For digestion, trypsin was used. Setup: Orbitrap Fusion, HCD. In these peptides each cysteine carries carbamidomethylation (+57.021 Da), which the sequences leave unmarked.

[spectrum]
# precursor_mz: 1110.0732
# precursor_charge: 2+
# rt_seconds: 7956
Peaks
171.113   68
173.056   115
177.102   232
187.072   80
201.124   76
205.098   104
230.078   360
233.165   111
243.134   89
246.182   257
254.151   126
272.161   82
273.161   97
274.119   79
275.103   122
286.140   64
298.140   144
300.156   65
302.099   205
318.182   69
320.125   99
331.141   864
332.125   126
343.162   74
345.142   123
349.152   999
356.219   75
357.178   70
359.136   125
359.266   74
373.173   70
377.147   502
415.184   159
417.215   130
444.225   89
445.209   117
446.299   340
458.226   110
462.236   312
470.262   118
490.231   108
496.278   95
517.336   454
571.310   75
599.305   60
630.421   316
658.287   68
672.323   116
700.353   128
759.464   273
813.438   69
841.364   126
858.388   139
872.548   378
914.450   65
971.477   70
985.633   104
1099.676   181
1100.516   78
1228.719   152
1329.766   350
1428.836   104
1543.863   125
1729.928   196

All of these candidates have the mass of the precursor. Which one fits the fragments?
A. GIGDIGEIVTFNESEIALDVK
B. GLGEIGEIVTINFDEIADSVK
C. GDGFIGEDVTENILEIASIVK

Result: C, GDGFIGEDVTENILEIASIVK. Ion types: b and y; matched: 3 for A, 4 for B and 18 for C.

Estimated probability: 99%
Assigned peaks: {"internal IG": 171.113, "b2": 173.056, "internal GF-28": 177.102, "internal GE": 187.072, "internal VT": 201.124, "internal GF": 205.098, "b3": 230.078, "internal LE": 243.134, "y2": 246.182, "internal IAS-18": 254.151, "internal IAS": 272.161, "internal IGE": 300.156, "internal GED": 302.099, "internal GFI": 318.182, "internal DGF": 320.125, "internal TEN": 345.142, "a4": 349.152, "internal ILE": 356.219, "internal ENI": 357.178, "b4-18": 359.136, "y3": 359.266, "b4": 377.147, "internal IGED": 415.184, "y4": 446.299, "internal TENI": 458.226, "a5": 462.236, "internal ENIL": 470.262, "b5": 490.231, "y5": 517.336, "y6": 630.421, "b7-18": 658.287, "y7": 759.464, "y8": 872.548, "y9": 985.633, "y10": 1099.676, "y11": 1228.719, "y12": 1329.766, "y13": 1428.836, "y14": 1543.863, "y16": 1729.928}